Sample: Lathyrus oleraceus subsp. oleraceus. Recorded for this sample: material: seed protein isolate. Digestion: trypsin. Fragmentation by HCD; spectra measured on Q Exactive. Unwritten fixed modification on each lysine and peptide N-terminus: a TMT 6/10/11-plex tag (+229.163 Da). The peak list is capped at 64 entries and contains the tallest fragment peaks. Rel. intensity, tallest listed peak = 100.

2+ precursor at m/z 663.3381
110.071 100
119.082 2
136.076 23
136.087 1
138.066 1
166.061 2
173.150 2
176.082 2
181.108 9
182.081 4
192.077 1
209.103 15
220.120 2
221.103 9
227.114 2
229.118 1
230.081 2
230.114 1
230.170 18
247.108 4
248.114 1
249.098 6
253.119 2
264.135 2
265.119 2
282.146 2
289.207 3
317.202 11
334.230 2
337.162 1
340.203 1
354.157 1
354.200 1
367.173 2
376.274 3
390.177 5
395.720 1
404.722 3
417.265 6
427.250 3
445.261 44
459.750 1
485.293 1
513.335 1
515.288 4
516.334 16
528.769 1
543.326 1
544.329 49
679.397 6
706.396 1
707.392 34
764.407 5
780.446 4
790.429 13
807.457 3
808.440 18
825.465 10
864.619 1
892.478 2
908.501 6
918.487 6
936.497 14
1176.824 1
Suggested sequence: SQVYTQHAY
Certainty: very strong, 99%
Chemical formula: C57[13C]4H89N14[15N]O18 | Precursor error: +0.1 ppm | Intensity explained: 83% | Backbone bonds with an ion: 8 of 8 | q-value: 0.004 | Precursor neutral mass: 1324.662 Da | Cleavage: one end was not made by the enzyme
Fragment ions: 110.07 imm. H; 136.08 imm. Y; 181.11 HA-CO internal; 182.08 y1+; 209.10 HA internal; 230.11 TQ internal; 230.17 intact tag; 247.11 YT-H2O internal; 253.12 y2+; 265.12 YT internal; 289.21 a1+; 317.20 b1+; 337.16 QHA internal; 367.17 TQH internal; 390.18 y3+; 417.27 a2+; 427.25 b2-H2O+; 445.26 b2+; 516.33 a3+; 528.77 b7-NH3++; 544.33 b3+; 679.40 a4+; 707.39 b4+; 780.45 a5+; 790.43 b5-H2O+; 808.44 b5+; 908.50 a6+; 918.49 b6-H2O+; 936.50 b6+